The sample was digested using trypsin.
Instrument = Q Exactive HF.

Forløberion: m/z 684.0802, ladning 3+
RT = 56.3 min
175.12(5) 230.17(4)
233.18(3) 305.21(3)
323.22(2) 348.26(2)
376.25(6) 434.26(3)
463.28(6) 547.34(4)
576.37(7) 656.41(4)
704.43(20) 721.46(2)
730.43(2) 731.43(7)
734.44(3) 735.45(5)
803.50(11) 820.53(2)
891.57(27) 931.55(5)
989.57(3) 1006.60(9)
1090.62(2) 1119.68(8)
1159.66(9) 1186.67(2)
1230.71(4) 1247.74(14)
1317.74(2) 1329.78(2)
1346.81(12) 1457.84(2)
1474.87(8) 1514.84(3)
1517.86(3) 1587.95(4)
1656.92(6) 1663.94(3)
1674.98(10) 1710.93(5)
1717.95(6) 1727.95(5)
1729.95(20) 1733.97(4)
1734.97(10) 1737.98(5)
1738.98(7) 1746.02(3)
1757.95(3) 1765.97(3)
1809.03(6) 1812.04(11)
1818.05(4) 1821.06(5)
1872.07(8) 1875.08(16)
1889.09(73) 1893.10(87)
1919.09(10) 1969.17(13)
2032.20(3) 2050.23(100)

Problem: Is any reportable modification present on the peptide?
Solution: Yes, as follows: a TMTpro tag on the N-terminus and a TMTpro tag on K12.

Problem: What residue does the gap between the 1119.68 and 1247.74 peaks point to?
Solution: The residue matching the gap of 128.06 is glutamine (Q), residue mass 128.06.

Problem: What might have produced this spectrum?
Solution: (+304.21)-ASLQVQLDAVNK(+304.21)R
Reliability: 0.99

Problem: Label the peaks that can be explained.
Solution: y_1 = 175.12; intact tag = 305.21; a_1 = 348.26; b_1 = 376.25; b_2 = 463.28; b_3 = 576.37; b_4 = 704.43; y_3 = 721.46; b_5 = 803.50; y_4 = 820.53; y_5 = 891.57; b_6 = 931.55; y_6-NH3 = 989.57; y_6 = 1006.60; y_7 = 1119.68; b_8 = 1159.66; b_9 = 1230.71; y_8 = 1247.74; b_10 = 1329.78; y_9 = 1346.81; y_10-NH3 = 1457.84; y_10 = 1474.87; y_11 = 1587.95; y_12 = 1674.98; p = 2050.23

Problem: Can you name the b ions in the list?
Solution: b1, b2, b3, b4, b5, b6, b8, b9 and b10.

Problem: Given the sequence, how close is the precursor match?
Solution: A theoretical m/z of 684.0803 puts the error at -0.2 ppm.